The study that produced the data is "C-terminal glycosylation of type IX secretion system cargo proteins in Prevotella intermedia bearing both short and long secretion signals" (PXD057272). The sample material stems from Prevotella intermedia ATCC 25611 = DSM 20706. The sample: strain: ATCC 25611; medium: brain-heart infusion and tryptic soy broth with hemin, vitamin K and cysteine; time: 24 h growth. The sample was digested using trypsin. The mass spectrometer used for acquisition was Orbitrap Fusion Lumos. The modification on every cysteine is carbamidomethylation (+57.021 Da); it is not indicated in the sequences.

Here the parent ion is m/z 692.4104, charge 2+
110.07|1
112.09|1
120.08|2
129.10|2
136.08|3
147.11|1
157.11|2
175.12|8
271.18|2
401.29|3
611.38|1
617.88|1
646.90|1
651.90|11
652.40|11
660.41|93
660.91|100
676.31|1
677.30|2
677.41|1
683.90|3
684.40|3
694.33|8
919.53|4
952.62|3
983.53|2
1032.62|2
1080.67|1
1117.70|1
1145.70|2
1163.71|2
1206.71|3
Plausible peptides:
  RM(ox)QPVLLEIIR - high
PTMs: oxidation on M2
Chemical formula: C61H110N18O16S
Precursor mass error: -0.4 ppm
Share of listed intensity explained: 82%
Cleavages seen: 4 of 10
Protein match: Uncharacterized protein (CLI71_05810, A0A2A6EFX6)
Position in protein: 143-153
Taxon: Prevotella intermedia
Observed mass: 1382.806 Da
Residues whose order the peaks leave open: R1-M2, P4-E8
Fragment annotation: [(112.09, "R-NH3 immonium"), (157.11, "y1-H2O"), (175.12, "y1"), (271.18, "y2-NH3"), (401.29, "y3"), (660.41, "precursor-CH4SO^2"), (660.91, "precursor-CH4SO^2+i"), (677.41, "b6-CH4SO"), (683.90, "precursor-NH3^2"), (684.40, "precursor-NH3^2+i"), (919.53, "b8-CH4SO"), (952.62, "y8"), (983.53, "b8"), (1032.62, "b9-CH4SO"), (1080.67, "y9"), (1145.70, "b10-CH4SO"), (1163.71, "y10-CH4SO")]